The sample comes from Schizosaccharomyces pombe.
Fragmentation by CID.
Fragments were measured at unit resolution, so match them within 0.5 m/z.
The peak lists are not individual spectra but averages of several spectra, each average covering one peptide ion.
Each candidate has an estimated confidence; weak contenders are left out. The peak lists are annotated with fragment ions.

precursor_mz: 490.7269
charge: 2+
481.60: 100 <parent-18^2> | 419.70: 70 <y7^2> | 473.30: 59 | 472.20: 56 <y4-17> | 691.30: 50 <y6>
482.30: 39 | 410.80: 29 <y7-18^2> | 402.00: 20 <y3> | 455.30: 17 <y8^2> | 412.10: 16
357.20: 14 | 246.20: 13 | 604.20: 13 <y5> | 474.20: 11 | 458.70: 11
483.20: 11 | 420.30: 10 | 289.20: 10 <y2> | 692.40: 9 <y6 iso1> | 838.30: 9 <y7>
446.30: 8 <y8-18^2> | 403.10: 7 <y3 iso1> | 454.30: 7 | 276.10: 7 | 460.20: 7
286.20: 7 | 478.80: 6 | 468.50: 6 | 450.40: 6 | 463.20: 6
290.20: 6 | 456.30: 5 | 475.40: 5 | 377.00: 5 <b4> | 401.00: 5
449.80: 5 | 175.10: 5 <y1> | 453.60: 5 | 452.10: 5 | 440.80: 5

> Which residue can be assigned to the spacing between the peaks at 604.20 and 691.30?
That is a gap of 87.10, so it matches serine (S) (residue mass 87.03).

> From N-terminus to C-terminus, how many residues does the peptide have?
The peptide is 9 residues long.

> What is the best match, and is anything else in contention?
AAM(ox)SDSINR
Confidence: firm
Close rivals: -

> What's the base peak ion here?
m/z 481.60, ion parent-18^2, the whole peptide after loss of water.

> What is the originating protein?
Large ribosomal subunit protein mL40 (mrpl28, O14181), residues 92 to 100.

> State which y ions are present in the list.
y1, y2, y3, y5, y6, y7 and y8.